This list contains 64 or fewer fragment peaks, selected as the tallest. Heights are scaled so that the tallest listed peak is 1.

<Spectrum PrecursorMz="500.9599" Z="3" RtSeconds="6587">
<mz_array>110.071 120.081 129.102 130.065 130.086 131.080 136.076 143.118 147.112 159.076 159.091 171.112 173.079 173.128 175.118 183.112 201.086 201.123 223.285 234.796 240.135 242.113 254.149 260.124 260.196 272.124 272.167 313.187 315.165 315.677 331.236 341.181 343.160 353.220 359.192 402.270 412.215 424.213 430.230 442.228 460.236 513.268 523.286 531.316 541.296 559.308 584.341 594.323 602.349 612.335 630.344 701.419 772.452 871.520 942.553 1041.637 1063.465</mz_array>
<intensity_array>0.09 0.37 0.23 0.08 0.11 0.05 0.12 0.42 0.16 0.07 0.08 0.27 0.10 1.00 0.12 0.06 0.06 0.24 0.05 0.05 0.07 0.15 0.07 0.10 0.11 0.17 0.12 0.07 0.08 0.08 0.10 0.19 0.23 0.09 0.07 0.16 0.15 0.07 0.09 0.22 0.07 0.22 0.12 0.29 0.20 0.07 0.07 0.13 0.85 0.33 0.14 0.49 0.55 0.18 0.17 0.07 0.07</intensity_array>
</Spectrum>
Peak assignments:
147.112  y1
260.196  y2
331.236  y3
402.270  y4
531.316  y5
602.349  y6
701.419  y7
772.452  y8
871.520  y9
942.553  y10
1041.637  y11
201.123  b2
359.192  b4
460.236  b5
559.308  b6
630.344  b7
129.102  y1-H2O
130.086  y1-NH3
584.341  y6-H2O
183.112  b2-H2O
341.181  b4-H2O
442.228  b5-H2O
541.296  b6-H2O
612.335  b7-H2O
173.128  a2
131.080  int. SA-CO
143.118  int. VA-CO
159.076  int. SA
171.112  int. VA
201.086  int. AE
242.113  int. SAT-H2O
260.124  int. SAT
272.124  int. AEA
343.160  int. AEAA
Assignment: TVSATVAVAVAEAAIK
Est. probability: 99%
Could also be: none
Chemical formula: C66H117N17O22 | Theoretical neutral mass: 1499.8559 Da | Intensity explained: 75% | Bonds covered: 13 of 15 | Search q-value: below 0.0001 | Measured neutral mass: 1499.858 Da | Order taken from the database: T1-V2, S3-A4

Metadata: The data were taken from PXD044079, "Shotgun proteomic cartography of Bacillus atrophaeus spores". Species: Bacillus atrophaeus ATCC 9372. Recorded for this sample: strain: ATCC 9372; material: spores; extract: SDS-PAGE single band, trypsin digest. Proteins were cut into peptides with trypsin. Recorded on Q Exactive HF.